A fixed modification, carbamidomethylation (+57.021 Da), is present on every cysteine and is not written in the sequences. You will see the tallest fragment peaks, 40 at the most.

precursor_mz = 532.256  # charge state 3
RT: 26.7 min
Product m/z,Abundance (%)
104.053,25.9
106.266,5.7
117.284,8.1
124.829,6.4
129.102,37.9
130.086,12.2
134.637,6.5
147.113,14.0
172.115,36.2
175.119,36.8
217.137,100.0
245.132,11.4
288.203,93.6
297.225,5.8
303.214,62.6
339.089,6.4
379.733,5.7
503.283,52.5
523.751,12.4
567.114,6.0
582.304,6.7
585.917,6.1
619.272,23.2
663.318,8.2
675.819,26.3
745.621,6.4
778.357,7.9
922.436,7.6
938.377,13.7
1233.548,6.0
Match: MILGNKCDMNDKR
Match probability: 0.99
PTMs: only the fixed ones
Share of listed intensity explained: 48%
Species: Homo sapiens
Stretches of unproven order: M1-I2, G4-K6, M9-D11
Labelled peaks: 217.14 a2 | 303.21 y2 | 175.12 y1 | 675.82 y11^2+ | 104.05 imm(M) | 619.27 y10^2+ | 938.38 y7 | 245.13 b2 | 663.32 y5 | 778.36 y6

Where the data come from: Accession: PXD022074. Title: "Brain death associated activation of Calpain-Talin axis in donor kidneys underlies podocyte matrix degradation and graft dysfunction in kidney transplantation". Sample source (organism): Homo sapiens. Experimental condition: run type: fraction series; material: kidney cortex biopsy, pooled; fraction: gel slice 20. Proteins were subjected to digestion with trypsin. Measured on Q Exactive HF.